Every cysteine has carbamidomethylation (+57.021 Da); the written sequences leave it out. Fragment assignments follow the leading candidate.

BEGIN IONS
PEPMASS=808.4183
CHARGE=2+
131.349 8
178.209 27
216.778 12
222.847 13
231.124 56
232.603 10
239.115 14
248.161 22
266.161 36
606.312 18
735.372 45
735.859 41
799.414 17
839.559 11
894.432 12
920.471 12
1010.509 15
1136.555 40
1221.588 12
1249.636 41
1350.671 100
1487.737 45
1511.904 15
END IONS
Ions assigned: [(248.161, "y2"), (606.312, "y6"), (920.471, "y9"), (1136.555, "y11"), (1249.636, "y12"), (1350.671, "y13"), (1487.737, "y14"), (266.161, "b2"), (1010.509, "b9"), (735.372, "b14^2+"), (735.859, "y14-17^2+"), (894.432, "b8-17"), (799.414, "precursor-18^2+"), (239.115, "internal HT")]
Peptide call: KHTLSETNVATGETK, probability 99%
Mods: none
Mass error: +0.5 ppm
Bonds covered: 8 of 14
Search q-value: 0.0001
Organism: Trichoplusia ni
Observed mass: 1614.822 Da

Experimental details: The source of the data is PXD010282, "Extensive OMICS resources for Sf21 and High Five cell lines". Species listed for the study: Spodoptera frugiperda and Trichoplusia ni. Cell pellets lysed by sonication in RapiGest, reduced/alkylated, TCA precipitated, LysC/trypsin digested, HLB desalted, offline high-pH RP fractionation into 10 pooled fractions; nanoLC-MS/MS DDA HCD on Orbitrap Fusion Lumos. The sample: strain: High Five; material: cells; extract: tryptic peptides, high pH reversed-phase prefractionated; method: MaxQuant Andromeda peak list, HCD FTMS. The protease used was trypsin. The peak lists were processed by MaxQuant, which moves fragments of known charge to their 1+ m/z.